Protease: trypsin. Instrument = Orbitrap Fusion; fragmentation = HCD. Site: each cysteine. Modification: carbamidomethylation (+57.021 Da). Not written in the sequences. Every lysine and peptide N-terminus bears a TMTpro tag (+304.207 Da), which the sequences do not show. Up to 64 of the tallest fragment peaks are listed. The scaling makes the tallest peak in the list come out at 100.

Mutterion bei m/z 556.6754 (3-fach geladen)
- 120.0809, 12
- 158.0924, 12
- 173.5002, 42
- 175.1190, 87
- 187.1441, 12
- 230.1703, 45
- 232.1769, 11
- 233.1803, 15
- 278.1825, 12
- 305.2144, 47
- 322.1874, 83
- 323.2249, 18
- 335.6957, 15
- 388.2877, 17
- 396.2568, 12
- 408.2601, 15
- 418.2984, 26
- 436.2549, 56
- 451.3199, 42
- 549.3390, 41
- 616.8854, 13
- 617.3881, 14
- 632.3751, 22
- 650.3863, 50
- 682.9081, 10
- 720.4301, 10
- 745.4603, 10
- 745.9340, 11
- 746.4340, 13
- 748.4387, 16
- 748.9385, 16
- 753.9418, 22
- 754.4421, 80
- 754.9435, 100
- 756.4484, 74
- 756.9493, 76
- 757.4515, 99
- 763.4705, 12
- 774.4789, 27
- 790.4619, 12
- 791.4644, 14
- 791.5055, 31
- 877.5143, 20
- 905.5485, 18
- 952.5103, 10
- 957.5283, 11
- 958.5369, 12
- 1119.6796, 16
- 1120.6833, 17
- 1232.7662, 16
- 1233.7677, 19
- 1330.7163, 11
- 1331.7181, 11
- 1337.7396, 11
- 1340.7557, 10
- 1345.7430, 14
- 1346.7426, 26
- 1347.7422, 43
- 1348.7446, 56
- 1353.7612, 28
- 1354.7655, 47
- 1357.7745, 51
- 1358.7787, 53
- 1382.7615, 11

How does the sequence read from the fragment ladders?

Precursor m/z 556.6754, charge 3+, neutral mass 1667.004 Da.

y series, C-terminal residue first, counted from water plus a proton (19.018):
y1 175.1190: +156.1012 = R
y? 791.5055: +616.3865 = an unassigned stretch
y? 905.5485: +114.0430 = N
y? 1119.6796: +214.1311 = possibly L/I + T
y? 1232.7662: +113.0866 = L/I
Spacing between the final y ion and MH+: 435.25 = M with the terminal +304.21

For the b series, read from the N-terminus and start from a proton (1.007):
b1 436.2549: +435.2476 = M with the terminal +304.21
b2 549.3390: +113.0841 = L/I
b3 650.3863: +101.0473 = T
b4 763.4705: +113.0842 = L/I
b5 877.5143: +114.0438 = N

Partial sequence: MLTLN(616.3865 Da)R. Leu and Ile weigh the same, so both are written L.

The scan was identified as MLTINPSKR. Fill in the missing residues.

PSK[TMTpro] weighs 616.387, for the gap of 616.3865.
Its calculated mass is 1667.005 Da, and the precursor gives 1667.004.

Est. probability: 99%
Annotated peaks:
  158.0924 y1-NH3
  175.1190 y1
  305.2144 intact tag
  396.2568 y4 2+
  408.2601 a1
  436.2549 b1
  549.3390 b2
  616.8854 y8 2+
  617.3881 y8 2+ isotope
  632.3751 b3-H2O
  650.3863 b3
  745.4603 b4-H2O
  763.4705 b4
  774.4789 y4-NH3
  791.5055 y4
  877.5143 b5
  905.5485 y5
  1119.6796 y7
  1120.6833 y7 isotope
  1232.7662 y8
  1233.7677 y8 isotope